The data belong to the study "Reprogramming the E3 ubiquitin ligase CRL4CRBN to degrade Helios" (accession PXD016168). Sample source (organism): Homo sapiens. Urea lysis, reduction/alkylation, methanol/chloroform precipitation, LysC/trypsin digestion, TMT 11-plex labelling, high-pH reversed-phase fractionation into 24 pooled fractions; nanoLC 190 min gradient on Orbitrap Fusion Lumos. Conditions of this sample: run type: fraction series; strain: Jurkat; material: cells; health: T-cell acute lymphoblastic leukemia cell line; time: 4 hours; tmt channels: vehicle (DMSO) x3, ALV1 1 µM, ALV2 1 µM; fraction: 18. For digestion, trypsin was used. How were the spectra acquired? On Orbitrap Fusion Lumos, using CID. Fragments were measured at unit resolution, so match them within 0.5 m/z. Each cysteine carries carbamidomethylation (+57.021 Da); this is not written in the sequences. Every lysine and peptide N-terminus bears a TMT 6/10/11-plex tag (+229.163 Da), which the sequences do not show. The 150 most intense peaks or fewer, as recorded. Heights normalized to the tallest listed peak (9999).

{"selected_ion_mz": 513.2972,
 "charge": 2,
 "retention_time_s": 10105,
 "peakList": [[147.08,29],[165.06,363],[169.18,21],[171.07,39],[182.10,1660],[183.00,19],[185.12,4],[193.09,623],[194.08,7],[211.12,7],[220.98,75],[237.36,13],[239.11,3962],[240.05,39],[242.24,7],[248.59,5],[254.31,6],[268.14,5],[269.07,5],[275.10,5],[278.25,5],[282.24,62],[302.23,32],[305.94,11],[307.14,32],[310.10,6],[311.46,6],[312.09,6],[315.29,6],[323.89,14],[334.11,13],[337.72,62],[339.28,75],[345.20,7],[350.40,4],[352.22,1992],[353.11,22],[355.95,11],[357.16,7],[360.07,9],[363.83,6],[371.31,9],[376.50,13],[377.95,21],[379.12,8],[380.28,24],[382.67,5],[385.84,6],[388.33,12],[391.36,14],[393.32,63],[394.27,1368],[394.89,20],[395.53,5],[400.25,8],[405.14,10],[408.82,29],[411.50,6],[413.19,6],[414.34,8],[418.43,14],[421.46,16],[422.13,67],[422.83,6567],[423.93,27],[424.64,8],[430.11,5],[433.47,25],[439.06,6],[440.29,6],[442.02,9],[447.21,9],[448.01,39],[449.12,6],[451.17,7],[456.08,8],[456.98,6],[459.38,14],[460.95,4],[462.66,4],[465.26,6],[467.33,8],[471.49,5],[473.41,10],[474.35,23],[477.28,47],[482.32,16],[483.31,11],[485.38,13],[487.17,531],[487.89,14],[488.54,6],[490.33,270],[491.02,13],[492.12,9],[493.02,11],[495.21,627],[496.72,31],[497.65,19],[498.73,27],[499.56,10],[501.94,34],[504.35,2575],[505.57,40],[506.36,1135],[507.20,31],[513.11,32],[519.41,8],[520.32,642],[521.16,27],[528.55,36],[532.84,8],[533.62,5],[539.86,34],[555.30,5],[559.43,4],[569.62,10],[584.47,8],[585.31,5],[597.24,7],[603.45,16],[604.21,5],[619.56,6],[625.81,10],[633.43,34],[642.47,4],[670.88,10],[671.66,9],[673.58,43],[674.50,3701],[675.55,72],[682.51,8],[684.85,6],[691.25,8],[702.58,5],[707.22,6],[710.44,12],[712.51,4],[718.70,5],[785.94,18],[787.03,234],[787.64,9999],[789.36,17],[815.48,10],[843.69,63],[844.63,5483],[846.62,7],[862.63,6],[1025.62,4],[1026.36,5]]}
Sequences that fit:
  YLPALGY: 99%
Formula: C48[13C]4H77N8[15N]O12
Monoisotopic mass: 1024.5796 Da
Precursor error: +0.2 ppm
From protein: Tyrosine--tRNA ligase, cytoplasmic (YARS1, P54577)
Position in protein: 198-204
Organism: Homo sapiens
Precursor neutral mass: 1024.580 Da
Specificity: one end was not made by the enzyme
Residues the ladder does not order: Y1-L2, P3-A4
Assigned peaks:
mz,ion
182.10,y1
239.11,y2
352.22,y3
520.32,y5
506.36,b2
674.50,b4
787.64,b5
844.63,b6
165.06,y1-NH3
504.35,parent-H2O 2+
353.11,y3 isotope
507.20,b2 isotope
521.16,y5 isotope
675.55,b4 isotope